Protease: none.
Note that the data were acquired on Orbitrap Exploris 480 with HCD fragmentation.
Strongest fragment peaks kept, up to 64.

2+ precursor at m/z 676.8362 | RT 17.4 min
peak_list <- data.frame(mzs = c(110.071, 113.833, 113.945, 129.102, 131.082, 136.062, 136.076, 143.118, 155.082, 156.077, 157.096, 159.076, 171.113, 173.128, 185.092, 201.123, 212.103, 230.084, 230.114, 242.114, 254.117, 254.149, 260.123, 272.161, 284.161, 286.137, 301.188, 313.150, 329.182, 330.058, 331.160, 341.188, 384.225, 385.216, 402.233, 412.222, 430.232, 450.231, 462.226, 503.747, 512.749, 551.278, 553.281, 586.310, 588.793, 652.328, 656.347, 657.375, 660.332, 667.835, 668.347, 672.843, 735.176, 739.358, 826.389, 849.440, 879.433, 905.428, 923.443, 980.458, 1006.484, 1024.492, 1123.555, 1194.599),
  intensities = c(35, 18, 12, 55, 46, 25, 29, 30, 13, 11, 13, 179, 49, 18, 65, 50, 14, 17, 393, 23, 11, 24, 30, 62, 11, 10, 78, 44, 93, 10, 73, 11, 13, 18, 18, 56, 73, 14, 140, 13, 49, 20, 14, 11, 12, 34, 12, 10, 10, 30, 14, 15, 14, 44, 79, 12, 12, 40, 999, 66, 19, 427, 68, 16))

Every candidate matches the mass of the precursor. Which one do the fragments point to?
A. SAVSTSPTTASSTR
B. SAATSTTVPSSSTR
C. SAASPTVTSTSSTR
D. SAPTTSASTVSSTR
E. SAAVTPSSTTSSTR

E: SAAVTPSSTTSSTR. The b and y ions that match come to 3 for A, 6 for B, 7 for C, 3 for D and 15 for E.

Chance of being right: 0.99
Assignments:
450.231	y4
551.278	y5
652.328	y6
739.358	y7
826.389	y8
923.443	y9
462.226	y9(2+)
1024.492	y10
512.749	y10(2+)
1123.555	y11
1194.599	y12
159.076	b2
230.114	b3
329.182	b4
430.232	b5
905.428	y9-H2O
1006.484	y10-H2O
503.747	y10-H2O(2+)
553.281	y11-H2O(2+)
588.793	y12-H2O(2+)
212.103	b3-H2O
412.222	b5-H2O
131.082	a2
301.188	a4
402.233	a5
667.835	prec-H2O(2+)
143.118	internal-AV-CO
157.096	internal-PS-CO
171.113	internal-AV
173.128	internal-VT-CO
185.092	internal-PS
201.123	internal-VT
254.149	internal-AVT-H2O
272.161	internal-AVT
286.137	internal-TPS